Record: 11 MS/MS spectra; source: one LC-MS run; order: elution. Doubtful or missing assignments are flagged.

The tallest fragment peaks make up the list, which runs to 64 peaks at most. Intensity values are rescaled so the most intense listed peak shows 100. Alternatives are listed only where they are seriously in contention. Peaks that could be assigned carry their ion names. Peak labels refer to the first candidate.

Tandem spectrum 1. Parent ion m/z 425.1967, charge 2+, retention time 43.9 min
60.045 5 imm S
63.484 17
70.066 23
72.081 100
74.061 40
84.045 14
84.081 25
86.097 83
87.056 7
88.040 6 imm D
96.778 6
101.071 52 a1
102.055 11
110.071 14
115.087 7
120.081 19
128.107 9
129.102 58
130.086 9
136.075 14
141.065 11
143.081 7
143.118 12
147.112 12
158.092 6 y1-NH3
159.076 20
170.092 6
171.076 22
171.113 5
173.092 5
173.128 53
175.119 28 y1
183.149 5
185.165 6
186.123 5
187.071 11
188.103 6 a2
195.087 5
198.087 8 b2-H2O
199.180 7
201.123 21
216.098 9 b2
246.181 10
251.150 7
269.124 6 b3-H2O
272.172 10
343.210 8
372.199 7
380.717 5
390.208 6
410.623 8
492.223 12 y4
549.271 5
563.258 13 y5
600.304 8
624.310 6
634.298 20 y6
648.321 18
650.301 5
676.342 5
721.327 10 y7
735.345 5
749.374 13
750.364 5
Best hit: [+57.0215]-ASAAMADR (prob. 70%); or other (prob. 30%)

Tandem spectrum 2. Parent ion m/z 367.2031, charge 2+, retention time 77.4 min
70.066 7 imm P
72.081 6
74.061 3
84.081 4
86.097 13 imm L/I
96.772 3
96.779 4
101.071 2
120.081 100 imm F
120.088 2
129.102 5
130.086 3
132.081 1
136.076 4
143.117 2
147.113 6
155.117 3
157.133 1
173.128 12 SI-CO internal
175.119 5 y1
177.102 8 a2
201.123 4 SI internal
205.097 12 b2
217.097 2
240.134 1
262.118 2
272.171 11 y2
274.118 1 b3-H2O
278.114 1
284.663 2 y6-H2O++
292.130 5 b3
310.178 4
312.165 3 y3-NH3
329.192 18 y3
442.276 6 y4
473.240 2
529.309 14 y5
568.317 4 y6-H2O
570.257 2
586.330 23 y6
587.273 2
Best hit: FGSIGPR (prob. 99%)
Modifications: none
Monoisotopic mass: 732.3919 Da
Mass error: -0.3 ppm
Peptide ends: one end was not made by the enzyme
Order not shown by the fragments: none

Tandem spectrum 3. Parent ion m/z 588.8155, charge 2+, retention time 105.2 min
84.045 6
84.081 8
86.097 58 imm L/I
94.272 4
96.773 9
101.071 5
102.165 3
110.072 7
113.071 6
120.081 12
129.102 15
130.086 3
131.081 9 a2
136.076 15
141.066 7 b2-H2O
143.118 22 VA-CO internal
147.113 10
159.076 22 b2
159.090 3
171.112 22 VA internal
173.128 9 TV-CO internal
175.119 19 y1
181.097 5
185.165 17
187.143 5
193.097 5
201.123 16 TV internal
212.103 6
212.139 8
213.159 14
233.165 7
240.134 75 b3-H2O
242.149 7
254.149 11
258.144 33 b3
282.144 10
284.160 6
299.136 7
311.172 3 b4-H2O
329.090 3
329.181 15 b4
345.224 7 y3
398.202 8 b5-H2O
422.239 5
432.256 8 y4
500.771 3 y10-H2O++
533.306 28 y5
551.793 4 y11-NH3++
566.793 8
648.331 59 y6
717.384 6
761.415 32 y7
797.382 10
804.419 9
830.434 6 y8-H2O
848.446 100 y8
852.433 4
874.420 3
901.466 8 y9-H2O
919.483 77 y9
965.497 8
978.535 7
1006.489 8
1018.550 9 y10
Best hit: GTVASIDTSGIR (prob. 99%)
Modifications: none
Monoisotopic mass: 1175.6146 Da
Mass error: +1.6 ppm
Peptide ends: one end was not made by the enzyme
Order not shown by the fragments: G1-T2, G10-I11

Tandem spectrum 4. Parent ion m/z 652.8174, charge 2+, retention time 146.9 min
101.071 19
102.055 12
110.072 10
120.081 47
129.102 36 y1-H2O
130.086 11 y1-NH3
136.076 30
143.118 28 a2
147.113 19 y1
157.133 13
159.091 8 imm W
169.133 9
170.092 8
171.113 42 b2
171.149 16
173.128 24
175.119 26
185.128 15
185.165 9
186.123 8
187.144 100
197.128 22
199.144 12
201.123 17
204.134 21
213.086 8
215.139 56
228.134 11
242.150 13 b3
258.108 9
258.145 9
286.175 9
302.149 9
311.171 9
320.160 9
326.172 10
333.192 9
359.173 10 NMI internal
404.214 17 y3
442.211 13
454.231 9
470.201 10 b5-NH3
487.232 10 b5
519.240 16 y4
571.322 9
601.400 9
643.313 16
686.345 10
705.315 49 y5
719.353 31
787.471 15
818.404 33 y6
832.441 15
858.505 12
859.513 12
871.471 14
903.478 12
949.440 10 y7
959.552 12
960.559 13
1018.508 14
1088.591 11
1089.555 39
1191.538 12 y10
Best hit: IGANMIWDAE[+57.0215]K (prob. 45%); or IGANMIWD[+57.0215]AEK (prob. 10%); or other (prob. 45%)
These differ only in where the modification sits.

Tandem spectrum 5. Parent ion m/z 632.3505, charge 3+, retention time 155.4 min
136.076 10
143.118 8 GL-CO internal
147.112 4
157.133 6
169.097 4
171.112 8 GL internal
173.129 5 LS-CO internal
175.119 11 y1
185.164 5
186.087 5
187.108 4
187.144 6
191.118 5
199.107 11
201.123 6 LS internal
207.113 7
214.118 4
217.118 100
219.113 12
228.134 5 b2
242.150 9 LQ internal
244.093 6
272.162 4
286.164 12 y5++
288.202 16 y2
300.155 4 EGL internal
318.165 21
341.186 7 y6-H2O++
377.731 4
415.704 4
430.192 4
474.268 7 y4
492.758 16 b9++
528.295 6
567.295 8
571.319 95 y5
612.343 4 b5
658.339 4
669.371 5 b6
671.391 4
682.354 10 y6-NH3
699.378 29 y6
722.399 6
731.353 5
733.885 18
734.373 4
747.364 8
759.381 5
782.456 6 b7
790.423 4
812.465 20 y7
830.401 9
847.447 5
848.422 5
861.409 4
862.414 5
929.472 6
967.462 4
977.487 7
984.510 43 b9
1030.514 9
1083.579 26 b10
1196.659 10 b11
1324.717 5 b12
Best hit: INRVEGLSDVLQPGEIR (prob. 99%)
Modifications: none
Monoisotopic mass: 1894.0272 Da
Mass error: +1.3 ppm
Peptide ends: one end was not made by the enzyme
Order not shown by the fragments: I1-N2, R3-E5, S8-D9, G14-E15

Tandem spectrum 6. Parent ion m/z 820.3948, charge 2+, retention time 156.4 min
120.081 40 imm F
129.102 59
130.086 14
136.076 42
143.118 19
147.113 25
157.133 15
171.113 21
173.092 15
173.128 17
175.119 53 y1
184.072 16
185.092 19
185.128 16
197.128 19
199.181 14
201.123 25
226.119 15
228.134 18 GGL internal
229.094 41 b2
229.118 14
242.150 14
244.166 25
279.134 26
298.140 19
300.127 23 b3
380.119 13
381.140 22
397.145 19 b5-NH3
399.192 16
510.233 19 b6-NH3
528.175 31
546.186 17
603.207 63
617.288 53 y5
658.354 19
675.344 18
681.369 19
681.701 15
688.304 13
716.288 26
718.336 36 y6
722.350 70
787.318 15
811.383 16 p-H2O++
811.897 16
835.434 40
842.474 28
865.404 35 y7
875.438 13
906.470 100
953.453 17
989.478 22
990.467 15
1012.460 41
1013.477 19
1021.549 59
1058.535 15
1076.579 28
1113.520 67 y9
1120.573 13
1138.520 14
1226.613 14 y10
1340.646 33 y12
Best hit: [+57.0215]-GNAGGLTFFTPSEER (prob. 30%); or other (prob. 70%)

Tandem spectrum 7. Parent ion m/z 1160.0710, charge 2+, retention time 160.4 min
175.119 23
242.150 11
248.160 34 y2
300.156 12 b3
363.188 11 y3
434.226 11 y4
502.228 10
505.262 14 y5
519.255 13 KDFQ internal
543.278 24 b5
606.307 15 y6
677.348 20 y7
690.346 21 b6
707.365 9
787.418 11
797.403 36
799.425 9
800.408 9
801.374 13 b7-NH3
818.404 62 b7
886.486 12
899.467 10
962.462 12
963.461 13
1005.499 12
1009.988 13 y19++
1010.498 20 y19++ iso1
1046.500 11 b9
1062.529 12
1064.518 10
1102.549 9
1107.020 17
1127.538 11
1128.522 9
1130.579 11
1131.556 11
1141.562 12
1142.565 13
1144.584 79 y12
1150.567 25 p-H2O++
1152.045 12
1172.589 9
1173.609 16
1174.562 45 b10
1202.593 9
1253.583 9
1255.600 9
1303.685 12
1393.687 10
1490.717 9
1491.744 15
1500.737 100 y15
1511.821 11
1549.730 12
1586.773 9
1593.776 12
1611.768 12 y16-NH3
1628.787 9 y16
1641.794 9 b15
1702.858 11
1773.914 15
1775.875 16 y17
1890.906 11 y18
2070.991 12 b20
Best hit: DAIKDFQPMQPGDVVATAADTK with an M+1 precursor (prob. 99%)
Modifications: none
Monoisotopic mass: 2317.1260 Da
Order not shown by the fragments: D1-I3, P8-M9, P11-V15, T21-K22

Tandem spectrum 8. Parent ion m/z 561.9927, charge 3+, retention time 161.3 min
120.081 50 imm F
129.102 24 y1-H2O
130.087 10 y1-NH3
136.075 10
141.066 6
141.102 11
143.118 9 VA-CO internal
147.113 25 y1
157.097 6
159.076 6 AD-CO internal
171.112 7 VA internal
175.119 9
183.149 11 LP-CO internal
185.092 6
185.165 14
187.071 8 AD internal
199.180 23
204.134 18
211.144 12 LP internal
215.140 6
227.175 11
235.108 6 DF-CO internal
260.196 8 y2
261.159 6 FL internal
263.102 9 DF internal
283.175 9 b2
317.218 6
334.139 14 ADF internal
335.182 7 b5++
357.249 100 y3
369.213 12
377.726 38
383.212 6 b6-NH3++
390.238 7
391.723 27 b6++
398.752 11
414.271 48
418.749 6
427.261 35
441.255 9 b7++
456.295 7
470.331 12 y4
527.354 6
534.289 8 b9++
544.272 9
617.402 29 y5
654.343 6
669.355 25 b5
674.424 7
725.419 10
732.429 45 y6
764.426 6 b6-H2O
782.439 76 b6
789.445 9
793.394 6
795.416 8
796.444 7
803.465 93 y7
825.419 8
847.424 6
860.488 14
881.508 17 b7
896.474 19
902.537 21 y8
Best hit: [+57.0215]-KPKEELVADFLPLK (prob. 25%); or KPK[+57.0215]EELVADFLPLK (prob. 20%); or K[+57.0215]PKEELVADFLPLK (prob. 10%); or KPKE[+57.0215]ELVADFLPLK (prob. 5%); or other (prob. 40%)
These differ only in where the modification sits.

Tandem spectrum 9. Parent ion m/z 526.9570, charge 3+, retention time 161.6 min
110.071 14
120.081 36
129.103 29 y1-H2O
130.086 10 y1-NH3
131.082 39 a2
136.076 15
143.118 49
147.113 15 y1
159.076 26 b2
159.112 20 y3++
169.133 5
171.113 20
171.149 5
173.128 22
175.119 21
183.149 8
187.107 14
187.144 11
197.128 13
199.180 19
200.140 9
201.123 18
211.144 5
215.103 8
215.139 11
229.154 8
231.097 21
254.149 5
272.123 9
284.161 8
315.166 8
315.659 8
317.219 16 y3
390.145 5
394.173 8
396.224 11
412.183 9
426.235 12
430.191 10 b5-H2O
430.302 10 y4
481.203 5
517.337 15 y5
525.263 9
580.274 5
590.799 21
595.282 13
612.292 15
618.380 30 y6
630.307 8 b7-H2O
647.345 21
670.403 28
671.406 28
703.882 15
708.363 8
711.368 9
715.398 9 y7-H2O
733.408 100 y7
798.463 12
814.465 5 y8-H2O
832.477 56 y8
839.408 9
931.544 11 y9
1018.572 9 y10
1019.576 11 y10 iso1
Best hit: SASTTLSVVDTSIGIK (prob. 99%)
Modifications: none
Monoisotopic mass: 1577.8512 Da
Mass error: -1.3 ppm
Peptide ends: one end was not made by the enzyme
Order not shown by the fragments: S1-A2, S3-L6, G14-I15

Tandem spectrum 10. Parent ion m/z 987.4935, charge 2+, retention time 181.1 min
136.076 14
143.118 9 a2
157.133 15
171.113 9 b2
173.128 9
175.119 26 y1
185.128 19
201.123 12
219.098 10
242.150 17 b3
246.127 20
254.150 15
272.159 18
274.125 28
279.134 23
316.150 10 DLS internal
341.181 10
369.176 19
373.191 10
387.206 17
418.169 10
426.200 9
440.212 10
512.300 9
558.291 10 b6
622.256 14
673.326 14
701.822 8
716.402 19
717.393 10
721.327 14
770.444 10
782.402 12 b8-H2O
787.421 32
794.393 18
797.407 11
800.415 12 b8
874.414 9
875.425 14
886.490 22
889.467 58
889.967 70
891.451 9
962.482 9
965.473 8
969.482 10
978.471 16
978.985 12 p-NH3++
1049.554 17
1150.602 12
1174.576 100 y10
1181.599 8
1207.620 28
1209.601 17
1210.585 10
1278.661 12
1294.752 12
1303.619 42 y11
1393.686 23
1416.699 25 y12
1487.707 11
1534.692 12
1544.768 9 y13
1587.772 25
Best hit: LGASTQLEPEDLDLSMVR (prob. 90%)
Modifications: none
Monoisotopic mass: 1972.9776 Da
Mass error: -2.6 ppm
Peptide ends: one end was not made by the enzyme
Order not shown by the fragments: L1-G2, S4-T5, P9-V17

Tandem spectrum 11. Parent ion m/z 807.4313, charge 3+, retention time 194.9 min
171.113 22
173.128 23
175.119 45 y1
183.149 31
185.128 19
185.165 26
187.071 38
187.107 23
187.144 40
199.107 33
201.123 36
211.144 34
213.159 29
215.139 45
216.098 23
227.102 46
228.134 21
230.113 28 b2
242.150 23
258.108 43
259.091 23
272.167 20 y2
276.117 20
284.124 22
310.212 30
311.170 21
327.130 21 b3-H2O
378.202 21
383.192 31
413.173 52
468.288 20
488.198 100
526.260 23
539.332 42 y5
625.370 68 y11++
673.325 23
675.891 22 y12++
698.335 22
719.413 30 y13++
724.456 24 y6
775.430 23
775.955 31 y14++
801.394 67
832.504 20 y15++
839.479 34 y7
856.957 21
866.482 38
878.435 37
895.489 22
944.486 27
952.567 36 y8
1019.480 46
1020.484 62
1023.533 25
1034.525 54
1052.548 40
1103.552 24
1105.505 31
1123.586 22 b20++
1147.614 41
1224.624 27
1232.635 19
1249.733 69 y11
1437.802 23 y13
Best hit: QTDPWELISTPTVLDK[+57.0215]PVAPR (prob. 85%); or other (prob. 15%)
Modifications: carbamidomethylation on K16
Monoisotopic mass: 2419.2747 Da
Mass error: -1.1 ppm
Order not shown by the fragments: Q1-T2, D3-E6, P11-V13, P17-A19

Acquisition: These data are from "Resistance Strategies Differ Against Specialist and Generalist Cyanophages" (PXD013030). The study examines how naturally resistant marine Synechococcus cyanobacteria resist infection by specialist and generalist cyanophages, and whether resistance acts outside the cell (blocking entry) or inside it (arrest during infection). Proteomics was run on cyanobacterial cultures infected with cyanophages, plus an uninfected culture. Experimental condition: organism: Synechococcus; treatment: cyanophage infection. Protease for the digest: trypsin. The mass spectrometer used was Q Exactive, with HCD as the fragmentation method.